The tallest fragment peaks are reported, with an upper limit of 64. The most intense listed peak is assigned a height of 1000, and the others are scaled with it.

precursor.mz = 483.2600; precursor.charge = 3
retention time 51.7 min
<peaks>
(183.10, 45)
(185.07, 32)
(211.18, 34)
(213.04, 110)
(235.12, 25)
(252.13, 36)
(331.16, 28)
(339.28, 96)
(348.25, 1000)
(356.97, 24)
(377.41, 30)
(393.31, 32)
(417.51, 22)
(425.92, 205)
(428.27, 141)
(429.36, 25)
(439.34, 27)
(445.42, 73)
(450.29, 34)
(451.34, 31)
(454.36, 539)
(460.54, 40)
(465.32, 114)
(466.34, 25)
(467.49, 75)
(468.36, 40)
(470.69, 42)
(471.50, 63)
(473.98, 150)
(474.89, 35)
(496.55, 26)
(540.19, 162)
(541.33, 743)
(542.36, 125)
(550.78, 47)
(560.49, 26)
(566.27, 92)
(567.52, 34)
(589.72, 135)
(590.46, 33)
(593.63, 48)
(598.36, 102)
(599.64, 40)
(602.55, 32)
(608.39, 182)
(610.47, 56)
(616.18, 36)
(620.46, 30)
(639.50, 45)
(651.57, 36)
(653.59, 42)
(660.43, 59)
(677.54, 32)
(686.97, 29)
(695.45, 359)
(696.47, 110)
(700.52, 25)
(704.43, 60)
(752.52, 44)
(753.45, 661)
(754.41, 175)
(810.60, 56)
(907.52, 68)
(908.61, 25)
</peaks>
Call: (+57.02)-RDVLPDPIHNSK (favoured)
Fragment ions:
- 331.16: y3-NH3
- 339.28: y6-H2O++
- 348.25: y3
- 377.41: b6++
- 425.92: b7++
- 428.27: b3
- 429.36: b3 M+1
- 454.36: y8++
- 541.33: b4
- 542.36: b4 M+1
- 560.49: y10++
- 598.36: y5
- 651.57: b11++
- 695.45: y6
- 696.47: y6 M+1
- 753.45: b6
- 754.41: b6 M+1
- 810.60: y7
- 907.52: y8
- 908.61: y8 M+1

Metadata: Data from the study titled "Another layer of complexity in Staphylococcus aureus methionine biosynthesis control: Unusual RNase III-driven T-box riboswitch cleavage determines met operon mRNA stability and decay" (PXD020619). Biological source: Staphylococcus aureus subsp. aureus str. Newman. Proteolytic enzyme: trypsin. Spectra were acquired by CID fragmentation. Expect fragment mass errors of up to 0.5 m/z.